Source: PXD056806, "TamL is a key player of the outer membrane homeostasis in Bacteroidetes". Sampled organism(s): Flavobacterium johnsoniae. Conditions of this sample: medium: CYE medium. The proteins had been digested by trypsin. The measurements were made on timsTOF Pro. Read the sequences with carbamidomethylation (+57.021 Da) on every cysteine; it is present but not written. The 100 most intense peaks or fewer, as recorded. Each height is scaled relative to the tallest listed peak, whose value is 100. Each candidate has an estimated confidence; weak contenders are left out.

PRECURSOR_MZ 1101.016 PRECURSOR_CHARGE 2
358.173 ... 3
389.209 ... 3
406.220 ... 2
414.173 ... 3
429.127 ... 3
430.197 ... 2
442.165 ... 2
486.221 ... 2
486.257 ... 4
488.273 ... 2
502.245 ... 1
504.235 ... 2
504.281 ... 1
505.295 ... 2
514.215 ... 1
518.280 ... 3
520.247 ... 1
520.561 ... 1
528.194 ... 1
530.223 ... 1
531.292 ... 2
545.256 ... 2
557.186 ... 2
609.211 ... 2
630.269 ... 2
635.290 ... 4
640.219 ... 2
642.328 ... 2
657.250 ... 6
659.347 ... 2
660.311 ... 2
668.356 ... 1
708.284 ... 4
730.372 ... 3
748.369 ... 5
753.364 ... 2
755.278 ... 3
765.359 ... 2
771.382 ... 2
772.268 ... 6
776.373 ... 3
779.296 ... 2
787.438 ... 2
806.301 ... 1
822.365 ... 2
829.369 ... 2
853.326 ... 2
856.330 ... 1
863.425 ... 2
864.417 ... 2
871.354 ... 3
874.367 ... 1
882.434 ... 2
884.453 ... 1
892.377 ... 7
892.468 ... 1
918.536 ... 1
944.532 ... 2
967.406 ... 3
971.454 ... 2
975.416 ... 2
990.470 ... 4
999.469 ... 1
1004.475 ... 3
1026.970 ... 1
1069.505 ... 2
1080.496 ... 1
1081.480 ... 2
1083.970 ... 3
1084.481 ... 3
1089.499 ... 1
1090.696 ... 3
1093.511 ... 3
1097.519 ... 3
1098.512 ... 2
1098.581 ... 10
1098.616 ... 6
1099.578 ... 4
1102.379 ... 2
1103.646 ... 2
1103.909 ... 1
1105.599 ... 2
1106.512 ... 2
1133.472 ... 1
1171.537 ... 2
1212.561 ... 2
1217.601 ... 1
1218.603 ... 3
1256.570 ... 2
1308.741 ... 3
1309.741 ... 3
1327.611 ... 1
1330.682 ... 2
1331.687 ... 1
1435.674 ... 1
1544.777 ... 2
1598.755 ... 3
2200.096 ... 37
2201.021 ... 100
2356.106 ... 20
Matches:
- YYDNTDVLLNQNIDNQMK - high
Monoisotopic mass: 2200.0106 Da | Intensity explained: 41% | Cleavages seen: 11 of 17 | Organism: Flavobacterium johnsoniae | Measured neutral mass: 2200.017 Da
Fragment ions:
406.220 y3
414.173 a3
442.165 b3
502.245 y4-H2O
520.247 y4
635.290 y5
640.219 b5-NH3
657.250 b5
730.372 y6-H2O
748.369 y6
772.268 b6
853.326 b7-H2O
871.354 b7
967.406 b8-NH3
990.470 y8
1080.496 b9-NH3
1097.519 b9
1217.601 y10
1330.682 y11
1331.687 y11 13C
1435.674 b12-H2O
1544.777 y13
2201.021 precursor